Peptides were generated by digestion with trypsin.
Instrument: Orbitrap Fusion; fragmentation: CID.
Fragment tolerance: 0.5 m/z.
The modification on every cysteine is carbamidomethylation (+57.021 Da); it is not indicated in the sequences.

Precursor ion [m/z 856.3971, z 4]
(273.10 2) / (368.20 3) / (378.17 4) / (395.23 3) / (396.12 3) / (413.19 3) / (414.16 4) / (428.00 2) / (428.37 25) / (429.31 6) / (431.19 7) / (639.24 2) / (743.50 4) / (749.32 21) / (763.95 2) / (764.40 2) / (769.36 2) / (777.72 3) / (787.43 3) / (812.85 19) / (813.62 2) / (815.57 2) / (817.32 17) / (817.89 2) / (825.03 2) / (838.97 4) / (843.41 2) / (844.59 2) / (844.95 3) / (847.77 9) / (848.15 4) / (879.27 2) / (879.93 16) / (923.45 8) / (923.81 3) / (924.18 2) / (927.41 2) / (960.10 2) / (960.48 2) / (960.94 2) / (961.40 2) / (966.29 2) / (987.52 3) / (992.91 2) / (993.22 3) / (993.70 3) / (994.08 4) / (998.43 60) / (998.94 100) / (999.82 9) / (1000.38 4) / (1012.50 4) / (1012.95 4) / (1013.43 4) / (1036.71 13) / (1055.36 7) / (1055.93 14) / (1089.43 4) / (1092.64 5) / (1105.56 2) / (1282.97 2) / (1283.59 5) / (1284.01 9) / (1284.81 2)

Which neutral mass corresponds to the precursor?
A neutral mass of 3421.559 Da follows from (m/z − 1.00728) × 4.

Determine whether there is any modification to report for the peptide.
No, none to report.

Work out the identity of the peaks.
428.37 is y4, 743.50 is y7 +VTD, 998.43 is y27(3+), 431.19 is b5, 787.43 is b8 +PQM, 1284.01 is b24(2+), 413.19 is b5-H2O, 414.16 is b5-NH3, 1000.38 is b10-H2O, 429.31 is y4 isotope

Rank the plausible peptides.
ASTGNPQMACDEHPGLMMLTTDHALVTDPALK
Confidence in the match: 99%
Other possibilities: none

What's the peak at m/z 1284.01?
The ion b24(2+) accounts for m/z 1284.01: the first 24 residues (ASTGNPQMACDEHPGLMMLTTDHA), charge 2+.

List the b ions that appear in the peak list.
b5, b8 and b24.